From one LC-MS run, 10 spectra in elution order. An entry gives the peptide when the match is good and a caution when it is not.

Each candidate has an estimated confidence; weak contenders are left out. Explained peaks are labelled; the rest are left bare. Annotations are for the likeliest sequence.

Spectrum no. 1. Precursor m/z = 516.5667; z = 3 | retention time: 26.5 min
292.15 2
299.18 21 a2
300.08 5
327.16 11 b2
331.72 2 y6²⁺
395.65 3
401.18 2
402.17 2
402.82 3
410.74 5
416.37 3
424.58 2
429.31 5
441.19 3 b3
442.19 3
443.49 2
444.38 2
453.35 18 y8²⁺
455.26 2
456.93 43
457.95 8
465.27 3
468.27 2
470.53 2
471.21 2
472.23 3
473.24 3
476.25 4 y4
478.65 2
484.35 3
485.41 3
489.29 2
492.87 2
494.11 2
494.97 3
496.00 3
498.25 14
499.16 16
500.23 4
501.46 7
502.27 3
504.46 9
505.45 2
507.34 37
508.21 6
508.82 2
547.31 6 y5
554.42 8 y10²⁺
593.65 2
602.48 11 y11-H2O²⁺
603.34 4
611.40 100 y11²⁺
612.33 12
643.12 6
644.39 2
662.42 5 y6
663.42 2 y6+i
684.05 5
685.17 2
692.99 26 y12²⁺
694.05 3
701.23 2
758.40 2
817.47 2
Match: YYNSDDKN(+0.98)AITDK
Reliability: 99%

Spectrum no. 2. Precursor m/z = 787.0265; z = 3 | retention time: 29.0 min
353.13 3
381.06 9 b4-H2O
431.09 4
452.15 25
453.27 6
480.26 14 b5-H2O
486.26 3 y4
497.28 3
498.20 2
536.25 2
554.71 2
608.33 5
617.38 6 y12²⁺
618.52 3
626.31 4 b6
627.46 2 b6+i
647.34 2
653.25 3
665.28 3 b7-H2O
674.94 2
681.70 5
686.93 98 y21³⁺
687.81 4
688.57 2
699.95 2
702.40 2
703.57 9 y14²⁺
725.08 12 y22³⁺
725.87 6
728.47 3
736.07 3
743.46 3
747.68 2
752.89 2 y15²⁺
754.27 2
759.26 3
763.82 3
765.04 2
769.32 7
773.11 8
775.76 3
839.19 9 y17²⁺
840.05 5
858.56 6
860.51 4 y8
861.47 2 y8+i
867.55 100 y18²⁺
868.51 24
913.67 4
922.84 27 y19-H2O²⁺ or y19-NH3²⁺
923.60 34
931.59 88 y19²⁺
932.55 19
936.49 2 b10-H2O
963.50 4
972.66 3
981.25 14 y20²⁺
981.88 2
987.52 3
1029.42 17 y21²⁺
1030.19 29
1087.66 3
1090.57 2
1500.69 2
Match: EGDPVQGDGVTAGSNN(+0.98)GDTTPNKK
Reliability: 85%
Also possible: EGDPVQGDGVTAGSN(+0.98)NGDTTPNKK (prob. 10%)
The peaks do not settle the modification site.

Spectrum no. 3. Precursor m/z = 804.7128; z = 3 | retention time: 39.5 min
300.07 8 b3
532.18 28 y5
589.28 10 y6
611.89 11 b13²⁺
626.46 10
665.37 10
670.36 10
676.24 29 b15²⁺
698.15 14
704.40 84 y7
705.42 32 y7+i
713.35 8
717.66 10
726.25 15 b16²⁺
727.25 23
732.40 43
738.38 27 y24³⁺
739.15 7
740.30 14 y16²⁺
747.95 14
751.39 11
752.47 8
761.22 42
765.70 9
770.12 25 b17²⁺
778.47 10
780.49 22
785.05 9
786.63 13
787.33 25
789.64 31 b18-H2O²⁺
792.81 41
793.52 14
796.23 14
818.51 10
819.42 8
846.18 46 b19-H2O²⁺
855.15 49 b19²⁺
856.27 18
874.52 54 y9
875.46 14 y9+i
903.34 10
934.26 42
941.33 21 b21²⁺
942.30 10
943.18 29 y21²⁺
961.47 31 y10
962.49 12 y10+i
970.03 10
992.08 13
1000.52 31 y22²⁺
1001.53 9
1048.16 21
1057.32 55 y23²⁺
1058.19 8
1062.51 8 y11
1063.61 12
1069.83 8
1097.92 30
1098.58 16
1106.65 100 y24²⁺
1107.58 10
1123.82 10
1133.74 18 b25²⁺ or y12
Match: TVVIDPGHGGSDSGATSGLN(+0.98)GGAQEK
Reliability: 98%

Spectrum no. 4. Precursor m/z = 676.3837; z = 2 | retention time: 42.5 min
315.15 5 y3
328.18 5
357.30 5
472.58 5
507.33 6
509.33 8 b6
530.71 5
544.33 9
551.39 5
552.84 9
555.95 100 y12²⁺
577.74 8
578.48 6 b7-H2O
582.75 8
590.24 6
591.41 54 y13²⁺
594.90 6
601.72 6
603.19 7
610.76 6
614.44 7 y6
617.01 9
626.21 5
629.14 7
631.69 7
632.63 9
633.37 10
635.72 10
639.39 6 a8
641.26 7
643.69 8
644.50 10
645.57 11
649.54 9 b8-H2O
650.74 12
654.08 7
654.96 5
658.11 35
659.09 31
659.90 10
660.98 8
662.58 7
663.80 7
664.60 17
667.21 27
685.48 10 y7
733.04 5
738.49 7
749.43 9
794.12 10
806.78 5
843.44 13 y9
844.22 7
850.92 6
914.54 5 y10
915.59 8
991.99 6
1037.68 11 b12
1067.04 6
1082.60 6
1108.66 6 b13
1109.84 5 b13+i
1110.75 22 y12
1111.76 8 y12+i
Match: VAAPVASAAAEVAPK
Reliability: 99%

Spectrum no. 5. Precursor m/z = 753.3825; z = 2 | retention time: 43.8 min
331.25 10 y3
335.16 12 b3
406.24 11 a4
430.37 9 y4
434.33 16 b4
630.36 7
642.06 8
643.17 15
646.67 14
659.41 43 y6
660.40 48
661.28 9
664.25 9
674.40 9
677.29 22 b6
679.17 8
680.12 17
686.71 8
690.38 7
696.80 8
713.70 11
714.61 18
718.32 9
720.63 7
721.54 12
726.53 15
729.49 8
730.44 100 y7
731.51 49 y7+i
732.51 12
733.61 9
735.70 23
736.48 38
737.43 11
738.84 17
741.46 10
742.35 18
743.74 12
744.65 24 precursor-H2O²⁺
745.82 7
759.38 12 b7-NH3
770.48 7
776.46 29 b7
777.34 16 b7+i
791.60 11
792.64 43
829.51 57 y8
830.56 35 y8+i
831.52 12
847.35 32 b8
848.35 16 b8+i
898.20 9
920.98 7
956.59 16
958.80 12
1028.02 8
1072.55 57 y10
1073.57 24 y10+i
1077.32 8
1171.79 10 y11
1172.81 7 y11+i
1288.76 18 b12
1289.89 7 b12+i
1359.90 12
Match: GYNVNEVANN(+0.98)VIAK
Reliability: 70%
Also possible: GYNVNEVAN(+0.98)NVIAK (prob. 25%)
The peaks do not settle the modification site.

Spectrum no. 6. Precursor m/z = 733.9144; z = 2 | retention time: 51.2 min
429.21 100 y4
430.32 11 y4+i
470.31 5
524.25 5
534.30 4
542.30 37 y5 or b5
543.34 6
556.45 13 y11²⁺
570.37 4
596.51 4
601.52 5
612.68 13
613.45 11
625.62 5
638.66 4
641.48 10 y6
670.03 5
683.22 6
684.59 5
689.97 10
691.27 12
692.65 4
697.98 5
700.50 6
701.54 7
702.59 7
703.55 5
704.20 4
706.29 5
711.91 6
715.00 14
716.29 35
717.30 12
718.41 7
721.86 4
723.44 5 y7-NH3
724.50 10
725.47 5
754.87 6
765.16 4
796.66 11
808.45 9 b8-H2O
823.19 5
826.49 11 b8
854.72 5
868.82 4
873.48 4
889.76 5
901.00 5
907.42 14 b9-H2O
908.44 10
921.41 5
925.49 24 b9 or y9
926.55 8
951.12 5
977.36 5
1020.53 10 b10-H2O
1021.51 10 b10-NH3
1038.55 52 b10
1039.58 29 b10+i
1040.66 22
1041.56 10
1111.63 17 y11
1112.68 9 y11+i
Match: ELIAN(+0.98)GQVVIPANK
Reliability: 40%
Also possible: ELIANGQ(+0.98)VVIPANK (prob. 30%)
The peaks do not settle the modification site.

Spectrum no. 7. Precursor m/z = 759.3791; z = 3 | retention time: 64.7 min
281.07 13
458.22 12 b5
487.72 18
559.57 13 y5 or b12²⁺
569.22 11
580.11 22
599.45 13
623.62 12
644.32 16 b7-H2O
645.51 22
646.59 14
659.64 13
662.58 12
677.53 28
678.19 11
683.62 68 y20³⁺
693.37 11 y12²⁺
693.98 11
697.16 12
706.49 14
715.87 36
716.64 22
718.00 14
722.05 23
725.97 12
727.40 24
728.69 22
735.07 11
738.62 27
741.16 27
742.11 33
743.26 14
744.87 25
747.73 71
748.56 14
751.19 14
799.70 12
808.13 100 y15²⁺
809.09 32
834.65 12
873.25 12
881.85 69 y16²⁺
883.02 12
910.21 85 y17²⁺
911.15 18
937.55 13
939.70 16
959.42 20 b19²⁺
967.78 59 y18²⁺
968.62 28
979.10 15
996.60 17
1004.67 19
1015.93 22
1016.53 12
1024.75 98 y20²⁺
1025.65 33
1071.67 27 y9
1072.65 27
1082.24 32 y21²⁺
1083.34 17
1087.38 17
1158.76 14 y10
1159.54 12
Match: LDGGN(+0.98)GFTGANISPHYDSLLVK
Reliability: 98%

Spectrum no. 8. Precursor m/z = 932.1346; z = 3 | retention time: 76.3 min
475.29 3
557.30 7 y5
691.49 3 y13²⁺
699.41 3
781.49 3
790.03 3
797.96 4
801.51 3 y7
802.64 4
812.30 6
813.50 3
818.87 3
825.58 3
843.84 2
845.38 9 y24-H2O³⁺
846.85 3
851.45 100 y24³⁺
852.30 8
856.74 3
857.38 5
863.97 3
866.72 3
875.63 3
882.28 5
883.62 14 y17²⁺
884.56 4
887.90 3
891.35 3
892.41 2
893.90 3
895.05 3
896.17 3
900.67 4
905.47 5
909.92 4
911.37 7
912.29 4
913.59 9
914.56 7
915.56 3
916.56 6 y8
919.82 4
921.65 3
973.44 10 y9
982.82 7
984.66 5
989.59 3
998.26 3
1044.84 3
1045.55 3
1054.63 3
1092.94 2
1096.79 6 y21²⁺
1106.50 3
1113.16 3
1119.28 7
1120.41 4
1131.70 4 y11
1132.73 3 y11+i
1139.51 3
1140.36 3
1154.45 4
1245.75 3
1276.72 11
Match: EIPM(+15.99)DDLVVGDIVHLSAGDMIPADVR picked at isotope +1
Reliability: 45%
Also possible: ELPM(+15.99)DDLVVGDIVHLSAGDMIPADVR picked at isotope +1 (prob. 45%)
Leucine and isoleucine cannot be told apart here.

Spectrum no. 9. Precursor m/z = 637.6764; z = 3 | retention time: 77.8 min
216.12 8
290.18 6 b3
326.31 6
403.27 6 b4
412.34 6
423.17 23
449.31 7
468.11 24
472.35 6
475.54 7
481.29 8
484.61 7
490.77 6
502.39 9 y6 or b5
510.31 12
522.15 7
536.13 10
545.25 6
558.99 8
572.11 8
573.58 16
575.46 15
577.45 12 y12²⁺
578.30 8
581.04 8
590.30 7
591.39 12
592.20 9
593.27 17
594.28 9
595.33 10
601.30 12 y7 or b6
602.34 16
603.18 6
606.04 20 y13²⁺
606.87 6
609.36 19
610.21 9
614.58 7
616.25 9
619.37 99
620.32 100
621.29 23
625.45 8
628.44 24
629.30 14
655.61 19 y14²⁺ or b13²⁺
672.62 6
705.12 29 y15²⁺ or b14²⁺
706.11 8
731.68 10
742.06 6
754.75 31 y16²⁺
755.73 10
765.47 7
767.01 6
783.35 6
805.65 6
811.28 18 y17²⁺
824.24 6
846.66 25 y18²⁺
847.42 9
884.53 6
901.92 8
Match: FAALVVVGDENGHVGIGAGK picked at isotope +1
Reliability: 75%
Also possible: FAALVVVGDEN(+0.98)GHVGIGAGK (prob. 5%)
A deamidated peptide is hard to tell from a heavier isotope of the unmodified one.

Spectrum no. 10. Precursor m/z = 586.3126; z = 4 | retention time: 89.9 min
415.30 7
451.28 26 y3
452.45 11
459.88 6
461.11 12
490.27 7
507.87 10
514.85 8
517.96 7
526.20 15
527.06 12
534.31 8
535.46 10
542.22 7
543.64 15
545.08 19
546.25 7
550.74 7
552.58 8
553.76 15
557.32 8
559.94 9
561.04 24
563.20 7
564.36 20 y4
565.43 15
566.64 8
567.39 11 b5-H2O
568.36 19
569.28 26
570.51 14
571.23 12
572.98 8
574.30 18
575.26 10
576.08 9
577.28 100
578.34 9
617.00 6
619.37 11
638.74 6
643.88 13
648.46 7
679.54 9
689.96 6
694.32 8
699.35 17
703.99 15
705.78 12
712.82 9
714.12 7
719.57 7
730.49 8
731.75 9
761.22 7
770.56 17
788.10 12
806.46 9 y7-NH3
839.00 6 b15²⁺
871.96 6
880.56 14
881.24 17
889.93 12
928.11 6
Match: IDKVEFADETKIEGTTLYIR picked at isotope +1
Reliability: 30%

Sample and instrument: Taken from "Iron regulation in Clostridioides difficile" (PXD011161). Biological source: Clostridioides difficile 050-P50-2011. Cells lysed by sonication in urea/thiourea/CHAPS buffer, acetone precipitation, SDS-PAGE with lanes cut into 10 slices, in-gel trypsin digestion; nanoLC (self-packed C18, 80 min acetic acid/acetonitrile gradient) on an Orbitrap Elite. Sample conditions: material: cells (cytoplasmic proteome); genotype: wild type; treatment: low iron; dose: 0.2 µM iron; time: exponential growth phase; medium: Clostridium difficile minimal medium (CDMM). For digestion, trypsin was used. Which instrument and fragmentation? LTQ Orbitrap Elite and CID. Low-resolution MS/MS; allow 0.5 m/z on fragment masses.